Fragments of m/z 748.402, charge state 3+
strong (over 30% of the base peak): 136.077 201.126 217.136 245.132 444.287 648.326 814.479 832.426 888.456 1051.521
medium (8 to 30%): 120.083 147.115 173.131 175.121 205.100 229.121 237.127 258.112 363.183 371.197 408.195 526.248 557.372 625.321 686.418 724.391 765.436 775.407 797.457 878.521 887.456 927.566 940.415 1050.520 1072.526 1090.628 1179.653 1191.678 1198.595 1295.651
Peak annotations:
147.115: y1
775.407: y9
832.426: y10
1072.526: b10
408.195: y10-NH3(2+)
120.083: immonium F
Rank 1: [-17.0265]-QMAAFKPDTVILLGGGSALDAGK (60%)
Precursor neutral mass: 2242.184 Da

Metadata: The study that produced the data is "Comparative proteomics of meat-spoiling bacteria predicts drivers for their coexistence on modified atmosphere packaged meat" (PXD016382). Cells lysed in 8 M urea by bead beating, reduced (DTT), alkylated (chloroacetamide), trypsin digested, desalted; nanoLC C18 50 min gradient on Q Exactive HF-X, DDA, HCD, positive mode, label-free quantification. Experimental condition: material: bacterial cells; medium: meat simulation medium; time: exponential growth phase. Digestion protease: trypsin. Acquisition: HCD on Q Exactive HF-X.